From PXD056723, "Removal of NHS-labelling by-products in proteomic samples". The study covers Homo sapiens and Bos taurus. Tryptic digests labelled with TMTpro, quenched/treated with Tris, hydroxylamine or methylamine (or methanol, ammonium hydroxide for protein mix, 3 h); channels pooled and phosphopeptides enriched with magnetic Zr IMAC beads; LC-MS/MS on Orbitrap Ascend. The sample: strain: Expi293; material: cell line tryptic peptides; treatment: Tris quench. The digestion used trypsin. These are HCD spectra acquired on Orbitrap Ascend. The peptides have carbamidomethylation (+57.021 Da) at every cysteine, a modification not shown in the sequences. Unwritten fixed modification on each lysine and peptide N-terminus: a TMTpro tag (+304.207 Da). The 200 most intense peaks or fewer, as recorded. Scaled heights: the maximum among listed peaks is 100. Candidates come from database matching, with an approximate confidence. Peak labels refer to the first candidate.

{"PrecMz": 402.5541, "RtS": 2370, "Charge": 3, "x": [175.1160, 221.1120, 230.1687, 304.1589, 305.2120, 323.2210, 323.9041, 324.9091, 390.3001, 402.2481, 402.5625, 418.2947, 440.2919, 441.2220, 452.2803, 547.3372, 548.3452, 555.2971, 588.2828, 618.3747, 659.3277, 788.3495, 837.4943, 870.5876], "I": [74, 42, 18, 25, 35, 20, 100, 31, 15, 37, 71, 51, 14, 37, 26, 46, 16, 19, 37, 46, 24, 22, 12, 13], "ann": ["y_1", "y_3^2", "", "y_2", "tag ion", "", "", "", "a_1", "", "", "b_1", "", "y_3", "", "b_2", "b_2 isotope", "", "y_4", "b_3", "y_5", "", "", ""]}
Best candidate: LEAFHER
Posterior probability: 99%
PTMs: only the fixed ones | Precursor mass error: -10.0 ppm | Matched intensity: 54% | Bonds covered: 6 of 6 | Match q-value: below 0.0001 | Source protein: Scaffold attachment factor B2 (SAFB2, Q14151) | Taxon: Homo sapiens | Order not fixed by the main ion series: none